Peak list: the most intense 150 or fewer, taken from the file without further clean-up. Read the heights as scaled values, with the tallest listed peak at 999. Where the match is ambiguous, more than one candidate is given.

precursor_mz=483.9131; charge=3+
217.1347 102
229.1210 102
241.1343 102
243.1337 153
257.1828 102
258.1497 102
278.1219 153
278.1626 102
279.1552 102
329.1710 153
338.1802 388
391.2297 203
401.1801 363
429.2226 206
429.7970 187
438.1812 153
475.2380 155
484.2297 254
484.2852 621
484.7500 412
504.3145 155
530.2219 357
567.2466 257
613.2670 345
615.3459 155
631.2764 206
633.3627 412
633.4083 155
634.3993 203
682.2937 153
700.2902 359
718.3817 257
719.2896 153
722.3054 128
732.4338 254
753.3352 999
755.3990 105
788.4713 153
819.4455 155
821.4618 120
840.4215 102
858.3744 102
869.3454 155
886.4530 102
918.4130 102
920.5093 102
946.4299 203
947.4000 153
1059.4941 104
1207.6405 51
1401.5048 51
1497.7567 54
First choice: REDETSVELIMK (confidence 99%)
PTMs: none
Molecular formula: C60H104N16O23S
Error: -0.4 ppm
Matched intensity: 32%
Backbone bonds with an ion: 7 of 11
Protein: Uncharacterized protein (GSONMT00012332001, A0A060YH37)
Organism: Oncorhynchus mykiss
Order taken from the database: R1-D3, I10-K12
Annotation:
633.3627: y5+
401.1801: b3+
700.2902: b6-H2O+
530.2219: b4+
613.2670: b5-H2O+
732.4338: y6+
631.2764: b5+
391.2297: y3+
946.4299: b8+
615.3459: y5-H2O+
504.3145: y4+
1059.4941: b9+
918.4130: a8+
920.5093: y8+

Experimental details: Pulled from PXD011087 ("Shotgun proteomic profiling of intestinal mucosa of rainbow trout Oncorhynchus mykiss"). Sample source (organism): Oncorhynchus mykiss. Experimental condition: material: posterior intestinal mucosa; treatment: mock exposure (sterile tryptic soya broth); time: 3 days post exposure; extract: FASP tryptic digest. Enzyme used for proteolysis: trypsin. Acquisition was done on TripleTOF 5600.